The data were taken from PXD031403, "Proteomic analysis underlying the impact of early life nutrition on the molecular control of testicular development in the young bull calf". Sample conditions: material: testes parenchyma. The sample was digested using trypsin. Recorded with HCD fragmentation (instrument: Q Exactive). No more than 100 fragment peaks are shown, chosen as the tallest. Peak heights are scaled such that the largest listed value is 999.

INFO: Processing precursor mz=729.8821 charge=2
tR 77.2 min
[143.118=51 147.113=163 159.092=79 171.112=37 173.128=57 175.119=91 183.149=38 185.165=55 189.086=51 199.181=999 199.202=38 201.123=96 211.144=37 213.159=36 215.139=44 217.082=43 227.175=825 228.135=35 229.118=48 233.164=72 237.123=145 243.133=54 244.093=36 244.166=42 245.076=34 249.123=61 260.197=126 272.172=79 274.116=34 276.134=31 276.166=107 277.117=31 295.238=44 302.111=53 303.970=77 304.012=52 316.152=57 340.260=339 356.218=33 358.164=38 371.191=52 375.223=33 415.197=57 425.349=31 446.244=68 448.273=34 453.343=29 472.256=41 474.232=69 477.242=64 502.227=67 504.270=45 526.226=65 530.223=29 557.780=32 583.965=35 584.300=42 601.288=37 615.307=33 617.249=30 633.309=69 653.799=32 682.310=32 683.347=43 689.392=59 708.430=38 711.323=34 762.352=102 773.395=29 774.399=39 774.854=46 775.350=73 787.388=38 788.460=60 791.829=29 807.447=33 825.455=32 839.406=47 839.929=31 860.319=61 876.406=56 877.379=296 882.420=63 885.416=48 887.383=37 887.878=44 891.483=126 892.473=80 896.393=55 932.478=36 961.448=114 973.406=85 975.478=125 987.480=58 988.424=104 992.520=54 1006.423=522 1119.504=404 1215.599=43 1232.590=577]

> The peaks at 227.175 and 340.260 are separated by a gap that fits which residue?
The match is leucine or isoleucine (L/I): gap 113.085, residue mass 113.084.

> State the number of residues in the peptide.
It contains 12 residues.

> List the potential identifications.
LILLEDEEEDLK
Chance of being right: 99%

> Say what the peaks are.
y1 147.11; y2 260.20; y3 375.22; y4 504.27; y5 633.31; y6 762.35; y7 877.38; y8 1006.42; y9 1119.50; y10 1232.59; b2 227.18; b3 340.26; b4 453.34; a2 199.18; a4 425.35; int. DL-CO 201.12; int. LE-CO 215.14; int. ED-CO 217.08; int. DL 229.12; int. LE 243.13; int. ED 245.08; int. LLE 356.22; int. LED 358.16

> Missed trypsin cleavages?
Count: 0.

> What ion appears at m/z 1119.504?
What appears at m/z 1119.504 is y9, namely the last 9 residues (LEDEEEDLK), charge 1+.